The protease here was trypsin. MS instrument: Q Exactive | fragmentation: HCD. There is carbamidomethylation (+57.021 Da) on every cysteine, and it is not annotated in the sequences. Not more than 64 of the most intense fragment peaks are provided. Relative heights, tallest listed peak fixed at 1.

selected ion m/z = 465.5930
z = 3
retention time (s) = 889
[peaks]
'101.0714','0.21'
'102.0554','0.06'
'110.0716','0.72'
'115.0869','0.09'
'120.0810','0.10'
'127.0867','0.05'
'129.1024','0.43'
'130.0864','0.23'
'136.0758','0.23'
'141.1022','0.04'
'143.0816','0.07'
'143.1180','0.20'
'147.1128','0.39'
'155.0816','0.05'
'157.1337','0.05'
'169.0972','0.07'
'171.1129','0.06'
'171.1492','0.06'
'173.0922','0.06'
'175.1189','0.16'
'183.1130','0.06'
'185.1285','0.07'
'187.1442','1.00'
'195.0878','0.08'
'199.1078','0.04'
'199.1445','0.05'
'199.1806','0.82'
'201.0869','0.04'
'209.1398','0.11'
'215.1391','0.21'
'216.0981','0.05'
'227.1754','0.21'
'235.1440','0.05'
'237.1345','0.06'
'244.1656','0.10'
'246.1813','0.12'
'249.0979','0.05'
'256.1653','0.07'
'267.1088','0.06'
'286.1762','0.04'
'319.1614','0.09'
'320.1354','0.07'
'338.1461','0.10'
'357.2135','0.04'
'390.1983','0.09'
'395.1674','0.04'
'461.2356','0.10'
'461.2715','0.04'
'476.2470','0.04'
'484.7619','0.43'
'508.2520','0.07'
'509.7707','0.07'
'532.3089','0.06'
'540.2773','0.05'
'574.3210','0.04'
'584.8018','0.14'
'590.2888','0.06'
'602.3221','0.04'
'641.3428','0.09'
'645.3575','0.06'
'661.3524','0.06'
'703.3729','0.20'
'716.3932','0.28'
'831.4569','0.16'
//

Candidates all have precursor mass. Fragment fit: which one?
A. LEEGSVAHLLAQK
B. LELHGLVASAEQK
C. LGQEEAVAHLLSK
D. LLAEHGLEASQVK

Best fit: D
b and y ion matches: 2 for A, 2 for B, 3 for C and 10 for D.

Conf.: 0.99
Fragment matches: 147.11 y1, 246.18 y2, 461.27 y4, 532.31 y5, 661.35 y6, 831.46 y8, 484.76 y9^2+, 584.80 y11^2+, 641.34 y12^2+, 227.18 b2, 129.10 y1-18, 130.09 y1-17, 357.21 y3-17, 476.25 y9-17^2+, 540.28 y10-18^2+, 199.18 a2, 320.14 AEH-18 internal, 338.15 AEH internal, 395.17 AEHG internal, 101.07 imm(Q), 102.06 imm(E), 110.07 imm(H)